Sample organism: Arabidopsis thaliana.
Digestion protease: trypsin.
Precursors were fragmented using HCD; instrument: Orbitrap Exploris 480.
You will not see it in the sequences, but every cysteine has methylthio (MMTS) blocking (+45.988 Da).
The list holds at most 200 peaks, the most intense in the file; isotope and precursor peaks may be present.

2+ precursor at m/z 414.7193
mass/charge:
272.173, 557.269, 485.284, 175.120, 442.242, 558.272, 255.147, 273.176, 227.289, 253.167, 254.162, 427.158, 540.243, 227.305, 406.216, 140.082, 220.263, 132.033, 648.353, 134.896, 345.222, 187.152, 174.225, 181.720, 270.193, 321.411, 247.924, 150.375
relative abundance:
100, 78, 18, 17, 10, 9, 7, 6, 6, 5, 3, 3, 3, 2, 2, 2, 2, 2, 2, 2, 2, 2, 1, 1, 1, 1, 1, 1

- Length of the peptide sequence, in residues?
  It has 7 residues.

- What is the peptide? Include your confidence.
  LRGDDPR
Reliability: 0.95
Not ruled out: none close

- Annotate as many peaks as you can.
  - 175.120: y1
- 253.167: b2-NH3
- 254.162: y2-H2O
- 255.147: y2-NH3
- 270.193: b2
- 272.173: y2
- 273.176: y2 iso1
- 442.242: b4
- 540.243: b5-NH3
- 557.269: b5
- 558.272: b5 iso1